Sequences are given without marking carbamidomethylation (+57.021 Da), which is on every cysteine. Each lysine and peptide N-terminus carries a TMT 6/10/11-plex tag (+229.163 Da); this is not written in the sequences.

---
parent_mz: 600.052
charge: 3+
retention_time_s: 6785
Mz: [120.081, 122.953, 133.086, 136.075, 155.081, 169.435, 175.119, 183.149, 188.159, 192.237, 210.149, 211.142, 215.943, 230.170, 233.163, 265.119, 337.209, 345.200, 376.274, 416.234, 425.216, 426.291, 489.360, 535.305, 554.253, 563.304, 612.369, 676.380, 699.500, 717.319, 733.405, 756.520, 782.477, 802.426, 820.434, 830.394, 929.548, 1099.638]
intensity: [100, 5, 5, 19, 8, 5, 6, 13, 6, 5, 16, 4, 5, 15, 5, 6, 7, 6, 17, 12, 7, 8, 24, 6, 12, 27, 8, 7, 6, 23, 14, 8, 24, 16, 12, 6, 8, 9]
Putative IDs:
1. PVWLGFLGPIIK - 99%
Chemical formula: C85[13C]8H146N16[15N]2O17; Theoretical neutral mass: 1797.1322 Da; Taxon: Bos taurus; Observed mass: 1797.134 Da
Ion assignments:
ion	m/z
y1	376.274
y2	489.360
y4	699.500
y5	756.520
b2	426.291
b3	612.369
b5	782.477
b6	929.548
b8	1099.638
int GP	155.081
int PI-CO	183.149
int PI	211.142
Imm-F	120.081
cleaved tag	230.170

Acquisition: The sample was prepared from Bos taurus. Conditions of this sample: strain: Holstein; material: blood plasma. Proteolytic enzyme: trypsin. Analysis was carried out on Q Exactive Plus.